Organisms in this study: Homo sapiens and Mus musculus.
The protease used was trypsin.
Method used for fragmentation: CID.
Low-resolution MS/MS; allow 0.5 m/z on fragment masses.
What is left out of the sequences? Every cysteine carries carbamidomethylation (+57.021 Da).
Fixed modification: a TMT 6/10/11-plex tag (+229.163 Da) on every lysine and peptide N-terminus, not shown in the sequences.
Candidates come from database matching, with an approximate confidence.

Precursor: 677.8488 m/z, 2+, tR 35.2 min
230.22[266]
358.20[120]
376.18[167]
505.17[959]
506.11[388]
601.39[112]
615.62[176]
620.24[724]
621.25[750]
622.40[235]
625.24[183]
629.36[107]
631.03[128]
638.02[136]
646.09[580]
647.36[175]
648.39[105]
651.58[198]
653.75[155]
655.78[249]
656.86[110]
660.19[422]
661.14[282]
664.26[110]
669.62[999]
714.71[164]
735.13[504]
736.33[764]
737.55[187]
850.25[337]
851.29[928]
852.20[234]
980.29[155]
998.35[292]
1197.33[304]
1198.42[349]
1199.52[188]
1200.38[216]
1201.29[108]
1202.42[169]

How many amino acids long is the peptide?
It has 7 residues.

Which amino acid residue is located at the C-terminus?
That is lysine (K).

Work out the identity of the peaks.
| m/z | ion |
|---|---|
| 376.18 | y1+ +K |
| 850.25 | y5+ |
| 358.20 | b1+ +Q |
| 980.29 | y6-NH3+ |
| 505.17 | y2+ or b2+ |
| 620.24 | y3+ or b3+ |
| 735.13 | y4+ or b4+ |
| 669.62 | p-NH3++ |

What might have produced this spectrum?
1) QFDDDEK (highly likely)

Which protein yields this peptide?
AP-2 complex subunit sigma (AP2S1, P53680, Homo sapiens), residues 22 to 28 (other genes whose proteins hold it: 1).

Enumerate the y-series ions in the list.
y1 and y5.

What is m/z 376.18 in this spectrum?
The peak at m/z 376.18 is assigned to y1+, which represents the last residue (K), charge 1+.